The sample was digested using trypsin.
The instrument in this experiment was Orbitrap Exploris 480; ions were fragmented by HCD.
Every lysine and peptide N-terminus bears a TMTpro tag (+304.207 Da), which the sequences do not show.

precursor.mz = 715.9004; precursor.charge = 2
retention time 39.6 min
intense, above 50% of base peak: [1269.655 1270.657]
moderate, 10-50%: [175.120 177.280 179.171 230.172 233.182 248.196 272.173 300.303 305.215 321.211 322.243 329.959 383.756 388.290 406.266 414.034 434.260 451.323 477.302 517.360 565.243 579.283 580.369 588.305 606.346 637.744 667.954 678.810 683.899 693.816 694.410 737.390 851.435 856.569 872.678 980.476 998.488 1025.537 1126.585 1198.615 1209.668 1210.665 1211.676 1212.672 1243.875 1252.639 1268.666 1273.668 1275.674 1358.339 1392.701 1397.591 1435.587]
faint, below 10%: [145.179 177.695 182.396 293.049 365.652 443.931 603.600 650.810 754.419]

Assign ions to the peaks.
m/z 305.215: whole tag
m/z 406.266: b(1)
m/z 451.323: y(1)
m/z 477.302: b(2)
m/z 580.369: y(2)
m/z 606.346: b(3)
m/z 694.410: y(3)
m/z 737.390: b(4)
m/z 851.435: b(5)
m/z 980.476: b(6)
m/z 1025.537: y(6)

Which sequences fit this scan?
TAEMNEK [0.99]

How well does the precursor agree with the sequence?
The error is +9.1 ppm, given a calculated m/z of 715.8939.

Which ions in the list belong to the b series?
b1, b2, b3, b4, b5 and b6.

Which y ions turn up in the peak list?
y1, y2, y3 and y6.